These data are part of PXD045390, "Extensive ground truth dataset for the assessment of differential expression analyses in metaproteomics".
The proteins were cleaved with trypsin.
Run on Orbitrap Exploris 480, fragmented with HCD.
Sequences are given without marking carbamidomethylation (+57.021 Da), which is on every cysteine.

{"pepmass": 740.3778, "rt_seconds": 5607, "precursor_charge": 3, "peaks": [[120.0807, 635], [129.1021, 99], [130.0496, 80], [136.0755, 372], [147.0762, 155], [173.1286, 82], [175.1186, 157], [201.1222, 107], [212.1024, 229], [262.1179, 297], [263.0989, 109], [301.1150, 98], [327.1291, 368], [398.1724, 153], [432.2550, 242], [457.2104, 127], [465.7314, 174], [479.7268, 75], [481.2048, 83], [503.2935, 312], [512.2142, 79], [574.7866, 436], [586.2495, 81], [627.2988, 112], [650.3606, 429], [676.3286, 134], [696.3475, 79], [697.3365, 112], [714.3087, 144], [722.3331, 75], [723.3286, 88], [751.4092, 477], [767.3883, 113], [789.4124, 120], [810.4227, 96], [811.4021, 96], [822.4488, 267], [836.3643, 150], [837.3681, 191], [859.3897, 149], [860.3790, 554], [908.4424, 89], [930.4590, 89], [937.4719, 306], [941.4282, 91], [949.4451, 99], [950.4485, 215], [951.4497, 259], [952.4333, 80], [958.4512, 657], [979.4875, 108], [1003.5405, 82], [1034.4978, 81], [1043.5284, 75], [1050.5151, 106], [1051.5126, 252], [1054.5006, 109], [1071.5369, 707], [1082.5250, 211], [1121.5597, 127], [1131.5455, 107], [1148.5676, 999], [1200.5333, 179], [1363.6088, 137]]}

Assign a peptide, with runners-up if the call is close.
  FNAGFAHNVIPNDATFAGTVR | fairly confident, 90%

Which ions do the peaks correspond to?
F immonium at 120.0807; internal TV-CO at 173.1286; y1 at 175.1186; internal TV at 201.1222; internal PN at 212.1024; b2 at 262.1179; internal NDA at 301.1150; internal PND at 327.1291; y4 at 432.2550; b9 2+ at 479.7268; y5 at 503.2935; y11 2+ at 574.7866; y6 at 650.3606; y7 at 751.4092; y8 at 822.4488; b8 at 859.3897; a9 at 930.4590; y9 at 937.4719; b9-NH3 at 941.4282; b9 at 958.4512; y19 2+ at 979.4875; y10-NH3 at 1034.4978; y10 at 1051.5126; b10-NH3 at 1054.5006; b10 at 1071.5369; y11-NH3 at 1131.5455; y11 at 1148.5676